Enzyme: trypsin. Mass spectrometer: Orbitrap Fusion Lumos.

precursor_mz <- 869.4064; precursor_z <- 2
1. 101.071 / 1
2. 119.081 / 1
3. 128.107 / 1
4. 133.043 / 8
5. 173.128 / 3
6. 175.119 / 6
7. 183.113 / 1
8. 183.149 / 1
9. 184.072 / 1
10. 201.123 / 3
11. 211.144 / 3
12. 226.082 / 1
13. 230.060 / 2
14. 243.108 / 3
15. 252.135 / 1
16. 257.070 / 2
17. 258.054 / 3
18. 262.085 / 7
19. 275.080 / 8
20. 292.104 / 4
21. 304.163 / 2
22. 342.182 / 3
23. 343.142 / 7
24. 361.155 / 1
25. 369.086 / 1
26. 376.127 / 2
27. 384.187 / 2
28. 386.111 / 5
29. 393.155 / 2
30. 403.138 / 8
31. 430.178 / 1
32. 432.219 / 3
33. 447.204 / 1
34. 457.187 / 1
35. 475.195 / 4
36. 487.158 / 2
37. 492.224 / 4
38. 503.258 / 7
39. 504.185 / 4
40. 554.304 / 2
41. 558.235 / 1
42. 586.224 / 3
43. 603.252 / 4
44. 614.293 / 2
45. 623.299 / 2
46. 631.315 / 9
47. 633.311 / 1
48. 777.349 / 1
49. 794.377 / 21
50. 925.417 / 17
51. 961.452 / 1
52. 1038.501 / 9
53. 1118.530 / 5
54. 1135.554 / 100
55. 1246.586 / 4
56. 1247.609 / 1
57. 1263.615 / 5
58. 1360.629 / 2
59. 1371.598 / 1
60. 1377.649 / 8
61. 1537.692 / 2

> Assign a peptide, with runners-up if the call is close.
VTC[+57.0215]NQPLMYQAQER
Reliability: very strong, 99%

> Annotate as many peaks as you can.
Imm-Q at 101.071, Imm-C(cam) at 133.043, a2 at 173.128, y1 at 175.119, b2-18 at 183.113, internal PL-28 at 183.149, b2 at 201.123, internal PL at 211.144, internal NQ at 243.108, internal TC[+57.0215] at 262.085, internal C[+57.0215]N at 275.080, y2 at 304.163, internal PLM at 342.182, b3-18 at 343.142, b3 at 361.155, internal TC[+57.0215]N at 376.127, internal C[+57.0215]NQ at 403.138, y3 at 432.219, a4 at 447.204, b4-18 at 457.187, b4 at 475.195, y4 at 503.258, internal TC[+57.0215]NQ at 504.185, b5-17 at 586.224, b5 at 603.252, y5-17 at 614.293, y10-18^2 at 623.299, y5 at 631.315, y6-17 at 777.349, y6 at 794.377, y7 at 925.417, y8 at 1038.501, y9-17 at 1118.530, y9 at 1135.554, y10-17 at 1246.586, y10 at 1263.615, y11-17 at 1360.629, y11 at 1377.649, y12 at 1537.692

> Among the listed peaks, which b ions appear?
b2, b3, b4 and b5.

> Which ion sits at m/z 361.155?
The signal at m/z 361.155 corresponds to b3, namely the first 3 residues (VTC), charge 1+.

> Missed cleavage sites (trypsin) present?
No site was missed.